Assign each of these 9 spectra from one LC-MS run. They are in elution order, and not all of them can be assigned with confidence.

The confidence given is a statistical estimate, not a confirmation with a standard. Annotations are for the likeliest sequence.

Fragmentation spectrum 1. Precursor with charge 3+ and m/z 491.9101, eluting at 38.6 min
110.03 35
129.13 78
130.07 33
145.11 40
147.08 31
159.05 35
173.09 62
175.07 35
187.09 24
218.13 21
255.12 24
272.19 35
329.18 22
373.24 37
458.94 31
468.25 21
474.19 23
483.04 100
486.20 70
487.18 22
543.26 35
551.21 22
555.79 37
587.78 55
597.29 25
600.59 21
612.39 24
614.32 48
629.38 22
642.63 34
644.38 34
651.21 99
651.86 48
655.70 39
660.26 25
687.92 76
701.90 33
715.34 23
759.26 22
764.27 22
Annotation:
| m/z | ion |
|---|---|
| 147.08 | y1 +K |
| 218.13 | y2 +A |
| 551.21 | y4 +WM(+15.99) |
| 587.78 | y9(2+) |
| 644.38 | y10(2+) +L |
| 687.92 | y11(2+) +S |
| 458.94 | y11(3+) |
| 187.09 | b2 +VS |
| 543.26 | b5 +LKD |
| 129.13 | y1-H2O |
| 272.19 | a3 or b5(2+) |
| 486.20 | prec-H2O(3+) |
| 110.03 | imm. H |
| 159.05 | imm. W |
Proposed sequence: VSLKDDHQWM(+15.99)AK
P(correct): 0.99
Lower-ranked matches: none close

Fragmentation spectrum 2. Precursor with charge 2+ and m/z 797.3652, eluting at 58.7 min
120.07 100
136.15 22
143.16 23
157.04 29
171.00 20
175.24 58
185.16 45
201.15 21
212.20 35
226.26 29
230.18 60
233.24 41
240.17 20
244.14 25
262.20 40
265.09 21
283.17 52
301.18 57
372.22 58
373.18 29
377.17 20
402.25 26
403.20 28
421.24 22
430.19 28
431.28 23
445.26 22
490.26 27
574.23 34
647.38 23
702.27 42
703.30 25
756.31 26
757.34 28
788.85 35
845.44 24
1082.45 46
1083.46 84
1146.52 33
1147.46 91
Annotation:
| m/z | ion |
|---|---|
| 175.24 | y1 +R |
| 490.26 | y4 +EAD |
| 702.27 | y6 +PD |
| 1146.52 | y10 |
| 574.23 | y10(2+) |
| 647.38 | y11(2+) +F |
| 230.18 | b2 +QT |
| 301.18 | b3 +A |
| 157.04 | y1-H2O |
| 212.20 | b2-H2O |
| 283.17 | b3-H2O |
| 430.19 | b4-H2O |
| 788.85 | prec-H2O(2+) |
| 120.07 | imm. F |
| 703.30 | y6 isotope |
Proposed sequence: QTAFPSIM(+15.99)PDEADR
P(correct): 0.90
Lower-ranked matches: none close

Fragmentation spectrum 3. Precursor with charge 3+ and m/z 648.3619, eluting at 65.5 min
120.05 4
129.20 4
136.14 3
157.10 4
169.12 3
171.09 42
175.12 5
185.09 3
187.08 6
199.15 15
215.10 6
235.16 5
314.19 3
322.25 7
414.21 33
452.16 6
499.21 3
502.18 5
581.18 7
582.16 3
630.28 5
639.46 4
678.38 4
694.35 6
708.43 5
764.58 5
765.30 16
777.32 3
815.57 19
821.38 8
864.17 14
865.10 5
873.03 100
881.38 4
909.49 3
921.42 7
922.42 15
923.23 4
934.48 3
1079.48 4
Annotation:
| m/z | ion |
|---|---|
| 175.12 | y1 +R |
| 452.16 | y3 +NY |
| 581.18 | y4 +E |
| 694.35 | y5 +I |
| 765.30 | y6 +A |
| 921.42 | y8 +GV |
| 630.28 | y11(2+) +PQI |
| 708.43 | y12(2+) +R |
| 815.57 | y14(2+) +TL |
| 873.03 | y15(2+) +D |
| 922.42 | y16(2+) +V |
| 199.15 | b2 +VV |
| 314.19 | b3 +D |
| 909.49 | b8 |
| 1079.48 | b10 +IG |
| 157.10 | y1-H2O |
| 171.09 | a2 |
| 136.14 | imm. Y |
| 582.16 | y4 isotope |
Proposed sequence: VVDTLRPQIGVAIENYR
P(correct): 0.99
Lower-ranked matches: none close

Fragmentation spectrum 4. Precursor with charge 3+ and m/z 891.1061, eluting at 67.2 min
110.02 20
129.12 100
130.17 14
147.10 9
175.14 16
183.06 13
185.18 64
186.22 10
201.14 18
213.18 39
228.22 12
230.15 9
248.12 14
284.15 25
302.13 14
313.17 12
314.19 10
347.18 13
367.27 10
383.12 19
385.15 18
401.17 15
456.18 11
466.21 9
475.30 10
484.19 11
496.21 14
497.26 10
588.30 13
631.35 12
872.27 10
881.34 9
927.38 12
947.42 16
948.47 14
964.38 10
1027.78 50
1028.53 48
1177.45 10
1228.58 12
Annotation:
| m/z | ion |
|---|---|
| 175.14 | y1 +R |
| 401.17 | y3 +LI |
| 201.14 | y3(2+) |
| 466.21 | y8(2+) |
| 964.38 | y16(2+) or a10 |
| 110.02 | imm. H |
Proposed sequence: DGNAVESAM(+15.99)TQHLQEISESVQLIR
P(correct): 0.40
Lower-ranked matches: QIYEDQLSSLHNDSKRHGTQGEK isolated at M+1 (confidence 0.05)

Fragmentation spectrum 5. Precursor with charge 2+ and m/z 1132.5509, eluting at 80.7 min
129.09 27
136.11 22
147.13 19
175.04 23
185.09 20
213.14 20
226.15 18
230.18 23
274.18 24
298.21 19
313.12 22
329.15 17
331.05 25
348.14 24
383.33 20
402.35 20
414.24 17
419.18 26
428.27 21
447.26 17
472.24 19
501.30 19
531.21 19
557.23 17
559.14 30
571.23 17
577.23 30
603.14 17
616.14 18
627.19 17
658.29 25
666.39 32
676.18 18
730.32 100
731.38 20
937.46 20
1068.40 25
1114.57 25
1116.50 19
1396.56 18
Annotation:
| m/z | ion |
|---|---|
| 175.04 | y1 +R |
| 274.18 | y2 +V |
| 730.32 | y6 |
| 1116.50 | y10 |
| 230.18 | b3 +SAA |
| 331.05 | b4 +T |
| 577.23 | b6 +MD |
| 676.18 | b7 +V |
| 313.12 | b4-H2O |
| 559.14 | b6-H2O |
| 658.29 | b7-H2O |
| 616.14 | y11(2+) or y5-NH3 |
| 731.38 | y6 isotope |
Proposed sequence: SAATMDVQSAADDTGLPM(+15.99)LVVR
P(correct): 0.90
Lower-ranked matches: none close

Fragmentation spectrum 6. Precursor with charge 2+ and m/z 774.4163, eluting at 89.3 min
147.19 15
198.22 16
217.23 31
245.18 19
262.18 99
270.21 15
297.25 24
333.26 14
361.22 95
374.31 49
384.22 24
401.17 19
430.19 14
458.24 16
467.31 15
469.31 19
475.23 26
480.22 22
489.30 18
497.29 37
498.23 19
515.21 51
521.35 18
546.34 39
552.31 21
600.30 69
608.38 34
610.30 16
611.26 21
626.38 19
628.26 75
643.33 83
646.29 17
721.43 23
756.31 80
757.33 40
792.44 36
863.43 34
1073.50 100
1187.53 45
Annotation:
| m/z | ion |
|---|---|
| 147.19 | y1 +K |
| 521.35 | y5 |
| 608.38 | y6 +S |
| 721.43 | y7 +L |
| 792.44 | y8 +A |
| 863.43 | y9 +A |
| 1073.50 | y11 +PL |
| 1187.53 | y12 +N |
| 262.18 | b2 +M(+15.99)N |
| 361.22 | b3 +V |
| 475.23 | b4 +N |
| 756.31 | b7 +PLA |
| 245.18 | b2-NH3 |
| 458.24 | b4-NH3 |
| 333.26 | a3 |
| 757.33 | b7 isotope |
Proposed sequence: M(+15.99)NVNPLAALSGFVAK
P(correct): 0.98
Lower-ranked matches: none close

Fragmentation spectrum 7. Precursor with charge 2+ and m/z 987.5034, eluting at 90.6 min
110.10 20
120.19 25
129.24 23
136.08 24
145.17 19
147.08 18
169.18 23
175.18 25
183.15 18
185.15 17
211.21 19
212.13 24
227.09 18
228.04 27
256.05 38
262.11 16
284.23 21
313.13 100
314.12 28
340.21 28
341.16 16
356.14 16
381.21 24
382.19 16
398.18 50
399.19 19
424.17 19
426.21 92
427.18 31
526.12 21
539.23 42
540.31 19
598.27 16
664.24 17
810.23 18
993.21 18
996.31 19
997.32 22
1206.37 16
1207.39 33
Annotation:
| m/z | ion |
|---|---|
| 147.08 | y1 +K |
| 129.24 | y1-H2O |
| 185.15 | a2 |
| 313.13 | a3 |
| 426.21 | a4 |
| 341.16 | b3 or y3 |
| 110.10 | imm. H |
| 136.08 | imm. Y |
Proposed sequence: (-17.03)-QTQLYTEMVTTGAIIHGK
P(correct): 0.60
Lower-ranked matches: none close

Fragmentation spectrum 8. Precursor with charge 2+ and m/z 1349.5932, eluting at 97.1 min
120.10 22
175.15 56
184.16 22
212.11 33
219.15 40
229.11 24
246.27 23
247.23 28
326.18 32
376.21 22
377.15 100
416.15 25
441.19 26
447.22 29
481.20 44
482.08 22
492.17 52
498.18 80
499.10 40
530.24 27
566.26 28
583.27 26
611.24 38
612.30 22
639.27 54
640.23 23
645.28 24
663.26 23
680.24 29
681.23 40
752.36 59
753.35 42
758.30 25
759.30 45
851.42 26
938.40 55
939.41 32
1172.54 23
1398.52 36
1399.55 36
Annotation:
| m/z | ion |
|---|---|
| 175.15 | y1 +R |
| 246.27 | y2 +A |
| 377.15 | y3 +M |
| 492.17 | y4 +D |
| 639.27 | y5 +F |
| 752.36 | y6 +L |
| 851.42 | y7 +V |
| 1172.54 | y10 +AYS |
| 1398.52 | y12 +PE |
| 247.23 | b2 +FV |
| 376.21 | b3 +E |
| 447.22 | b4 +A |
| 219.15 | a2 |
| 566.26 | a5 |
| 680.24 | a6 |
| 229.11 | b2-H2O or y2-NH3 |
| 938.40 | y8 or b8 |
| 640.23 | y5 isotope |
| 1399.55 | y12 isotope |
Proposed sequence: FVEAM(+15.99)NDDFNTPEAYSVLFDMAR
P(correct): 0.99
Lower-ranked matches: none close

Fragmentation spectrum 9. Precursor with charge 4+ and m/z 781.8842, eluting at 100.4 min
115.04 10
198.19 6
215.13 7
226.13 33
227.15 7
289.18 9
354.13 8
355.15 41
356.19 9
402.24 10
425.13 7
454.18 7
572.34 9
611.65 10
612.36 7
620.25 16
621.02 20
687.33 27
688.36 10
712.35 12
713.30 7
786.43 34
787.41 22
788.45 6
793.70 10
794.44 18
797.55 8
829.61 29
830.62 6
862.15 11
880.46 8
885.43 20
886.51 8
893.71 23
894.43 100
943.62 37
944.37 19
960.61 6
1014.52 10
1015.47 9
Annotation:
| m/z | ion |
|---|---|
| 289.18 | y3 +AAK |
| 402.24 | y4 +L |
| 572.34 | y6 +AV |
| 687.33 | y7 +D |
| 786.43 | y8 +V |
| 885.43 | y9 +V |
| 1014.52 | y10 +E |
| 620.25 | y12(2+) +PQ |
| 215.13 | b2 +VD |
| 712.35 | b12(2+) |
| 793.70 | b13(2+) +Y |
| 829.61 | b14(2+) +A |
| 943.62 | b16(2+) +EV |
| 893.71 | b15(2+) or y24-H2O(3+) |
| 688.36 | y7 isotope |
| 787.41 | y8 isotope |
| 886.51 | y9 isotope |
Proposed sequence: VDTIEDHIM(+15.99)HSEYAEVPQEVVDAVLAAK
P(correct): 0.90
Lower-ranked matches: none close

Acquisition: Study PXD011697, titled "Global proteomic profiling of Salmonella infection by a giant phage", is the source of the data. The sample under study is from Salmonella phage SPN3US. The sample: material: cells; medium: M9CA medium with glucose. Digestion protease: trypsin. Note that the instrument was Orbitrap Fusion Lumos. Expect fragment mass errors of up to 0.5 m/z.